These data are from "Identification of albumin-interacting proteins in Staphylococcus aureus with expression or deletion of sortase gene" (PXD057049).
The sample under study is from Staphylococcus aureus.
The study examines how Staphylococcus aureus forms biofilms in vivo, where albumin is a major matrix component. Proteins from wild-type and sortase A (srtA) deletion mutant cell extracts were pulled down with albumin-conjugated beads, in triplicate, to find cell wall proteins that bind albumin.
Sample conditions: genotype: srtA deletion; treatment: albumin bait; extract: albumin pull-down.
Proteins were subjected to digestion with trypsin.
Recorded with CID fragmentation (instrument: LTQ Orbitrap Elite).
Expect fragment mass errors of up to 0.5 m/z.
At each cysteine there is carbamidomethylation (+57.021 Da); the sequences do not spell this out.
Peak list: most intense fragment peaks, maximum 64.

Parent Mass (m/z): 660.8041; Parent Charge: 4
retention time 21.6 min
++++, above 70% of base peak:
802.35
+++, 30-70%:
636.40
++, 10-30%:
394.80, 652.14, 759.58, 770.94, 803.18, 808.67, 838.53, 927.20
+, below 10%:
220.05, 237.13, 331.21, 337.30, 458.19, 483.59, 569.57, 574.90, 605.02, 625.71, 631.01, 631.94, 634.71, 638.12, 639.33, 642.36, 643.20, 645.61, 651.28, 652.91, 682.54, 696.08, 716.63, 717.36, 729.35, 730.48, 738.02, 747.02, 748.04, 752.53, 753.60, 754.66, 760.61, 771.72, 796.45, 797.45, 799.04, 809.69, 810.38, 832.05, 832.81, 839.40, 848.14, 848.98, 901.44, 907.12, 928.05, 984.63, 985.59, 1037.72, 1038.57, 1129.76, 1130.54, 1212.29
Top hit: VHKE(me)CCHGDLLECAD(me)DRADLAK
Chance of being right: 0.40
Runners-up: VHK(me)ECCHGDLLECAD(me)DRADLAK (0.15); VHKE(me)CCHGDLLECADD(me)RADLAK (0.10); VHKE(me)CCHGDLLE(me)CADDRADLAK (0.05)
Annotated peaks (first sequence): y3 331.21; y7++ 394.80; y10++ 574.90; y11++ 639.33; y13++ 752.53; y15++ 838.53; y19+++ 759.58; y20+++ 802.35; b2 237.13; b12++ 747.02; b15++ 927.20; b16++ 984.63; b19+++ 770.94; b20+++ 808.67; b21+++ 832.05; b5-NH3 651.28